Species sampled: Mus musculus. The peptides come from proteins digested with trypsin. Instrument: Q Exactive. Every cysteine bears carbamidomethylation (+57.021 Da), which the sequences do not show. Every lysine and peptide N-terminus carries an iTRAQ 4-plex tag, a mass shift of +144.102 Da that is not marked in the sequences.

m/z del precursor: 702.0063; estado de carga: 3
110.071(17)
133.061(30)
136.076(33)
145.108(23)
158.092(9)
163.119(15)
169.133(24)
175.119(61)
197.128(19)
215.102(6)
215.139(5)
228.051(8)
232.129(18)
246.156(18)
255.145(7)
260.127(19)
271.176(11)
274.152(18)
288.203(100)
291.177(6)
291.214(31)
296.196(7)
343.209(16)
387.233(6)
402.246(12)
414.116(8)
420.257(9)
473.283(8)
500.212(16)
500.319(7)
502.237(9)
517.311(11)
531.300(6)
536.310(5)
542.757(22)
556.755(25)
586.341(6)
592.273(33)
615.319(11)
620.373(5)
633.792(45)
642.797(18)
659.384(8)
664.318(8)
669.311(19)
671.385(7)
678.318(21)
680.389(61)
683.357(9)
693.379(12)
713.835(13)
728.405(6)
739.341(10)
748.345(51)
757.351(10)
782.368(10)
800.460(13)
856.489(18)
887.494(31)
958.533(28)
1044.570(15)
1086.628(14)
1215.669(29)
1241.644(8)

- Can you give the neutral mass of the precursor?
  (m/z − 1.00728) × 3 = 2102.997 Da.

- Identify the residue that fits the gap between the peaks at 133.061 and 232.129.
  The distance between the peaks is 99.068, which fits the residue mass of valine (V), 99.068.

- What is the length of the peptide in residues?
  Residues: 18.

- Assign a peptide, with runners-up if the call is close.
  1. DRDNHCGLATAASYPVVN: confident

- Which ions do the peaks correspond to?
  110.071 → immonium H
133.061 → y1
136.076 → immonium Y
145.108 → tag ion
215.102 → y2-NH3
232.129 → y2
296.196 → int PVV
500.212 → b7^2
556.755 → b8^2
592.273 → b9^2
633.792 → b10-H2O^2
642.797 → b10^2
669.311 → b11-H2O^2
678.318 → b11^2
713.835 → b12^2
748.345 → b13-H2O^2
757.351 → b13^2
782.368 → b5

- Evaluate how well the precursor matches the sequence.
  That is an error of +2.2 ppm, since the calculated m/z is 702.0048.

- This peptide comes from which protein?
  Procathepsin L (Ctsl, P06797), residues 317 to 334.

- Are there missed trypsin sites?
  1, after R2.

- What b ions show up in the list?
  b5, b7, b8, b9, b10, b11, b12 and b13.